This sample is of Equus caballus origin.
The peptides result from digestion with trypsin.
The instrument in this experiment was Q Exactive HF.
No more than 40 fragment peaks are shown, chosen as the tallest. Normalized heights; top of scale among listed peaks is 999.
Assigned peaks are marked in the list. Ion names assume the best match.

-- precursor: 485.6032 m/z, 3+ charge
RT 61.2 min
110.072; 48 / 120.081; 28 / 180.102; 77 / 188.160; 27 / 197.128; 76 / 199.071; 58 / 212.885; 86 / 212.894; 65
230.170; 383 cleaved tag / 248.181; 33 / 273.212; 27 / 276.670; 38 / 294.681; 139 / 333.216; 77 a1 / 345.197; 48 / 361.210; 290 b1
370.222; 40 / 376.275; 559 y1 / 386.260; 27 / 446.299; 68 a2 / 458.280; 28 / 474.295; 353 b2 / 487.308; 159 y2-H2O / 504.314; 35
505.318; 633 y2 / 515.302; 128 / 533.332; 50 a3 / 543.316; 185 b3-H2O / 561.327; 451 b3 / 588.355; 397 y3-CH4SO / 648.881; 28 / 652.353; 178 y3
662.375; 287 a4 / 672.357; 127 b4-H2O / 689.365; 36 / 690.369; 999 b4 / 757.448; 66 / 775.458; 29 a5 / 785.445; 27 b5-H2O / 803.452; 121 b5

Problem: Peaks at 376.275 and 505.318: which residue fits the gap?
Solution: The residue mass of glutamate (E) is 129.043, which matches the gap of 129.043.

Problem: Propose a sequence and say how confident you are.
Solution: (+229.16)-MLSEIM(+15.99)EK(+229.16)
Confidence: 0.99

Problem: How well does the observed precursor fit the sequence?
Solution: Computed m/z 485.6048, giving -3.3 ppm error.

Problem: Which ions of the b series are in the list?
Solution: b1, b2, b3, b4 and b5.

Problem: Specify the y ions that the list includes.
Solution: y1, y2 and y3.

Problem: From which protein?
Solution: Adenylate kinase isoenzyme 1 (AK1, A0A3Q2IFY3), residues 142 to 149 (shared; other genes: 1).